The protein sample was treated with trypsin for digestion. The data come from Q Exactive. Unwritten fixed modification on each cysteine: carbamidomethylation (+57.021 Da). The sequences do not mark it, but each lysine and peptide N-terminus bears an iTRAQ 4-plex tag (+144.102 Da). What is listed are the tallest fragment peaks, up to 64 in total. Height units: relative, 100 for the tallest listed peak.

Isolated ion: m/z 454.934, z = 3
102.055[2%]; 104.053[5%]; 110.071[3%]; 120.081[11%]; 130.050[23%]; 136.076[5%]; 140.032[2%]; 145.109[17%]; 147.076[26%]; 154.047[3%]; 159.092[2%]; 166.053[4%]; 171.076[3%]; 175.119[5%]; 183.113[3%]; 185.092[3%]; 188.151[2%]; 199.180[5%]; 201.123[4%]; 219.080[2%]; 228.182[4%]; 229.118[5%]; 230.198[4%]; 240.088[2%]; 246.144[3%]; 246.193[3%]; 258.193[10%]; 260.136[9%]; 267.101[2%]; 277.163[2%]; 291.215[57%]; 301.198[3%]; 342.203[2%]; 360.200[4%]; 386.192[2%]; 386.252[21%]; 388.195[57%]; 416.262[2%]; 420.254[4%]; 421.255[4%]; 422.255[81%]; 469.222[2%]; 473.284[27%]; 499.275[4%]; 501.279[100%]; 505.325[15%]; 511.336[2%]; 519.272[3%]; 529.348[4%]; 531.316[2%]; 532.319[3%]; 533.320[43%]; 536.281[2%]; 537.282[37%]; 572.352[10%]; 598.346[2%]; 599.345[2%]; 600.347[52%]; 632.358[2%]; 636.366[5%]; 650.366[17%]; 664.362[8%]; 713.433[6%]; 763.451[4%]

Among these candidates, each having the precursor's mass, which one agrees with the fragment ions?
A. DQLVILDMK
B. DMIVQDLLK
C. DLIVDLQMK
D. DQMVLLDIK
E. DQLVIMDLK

It is A, DQLVILDMK. Matched b and y ions by option: 10 for A, 2 for B, 3 for C, 3 for D and 8 for E.

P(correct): 99%
Fragment assignments: 104.053 (immonium M), 145.109 (cleaved tag), 201.123 (int(LD-28)), 229.118 (int(LD)), 260.136 (b1), 291.215 (y1), 342.203 (int(ILD)), 360.200 (a2), 388.195 (b2), 422.255 (y2), 473.284 (a3), 501.279 (b3), 519.272 (y3-18), 537.282 (y3), 572.352 (a4), 600.347 (b4), 632.358 (y4-18), 650.366 (y4), 713.433 (b5), 763.451 (y5)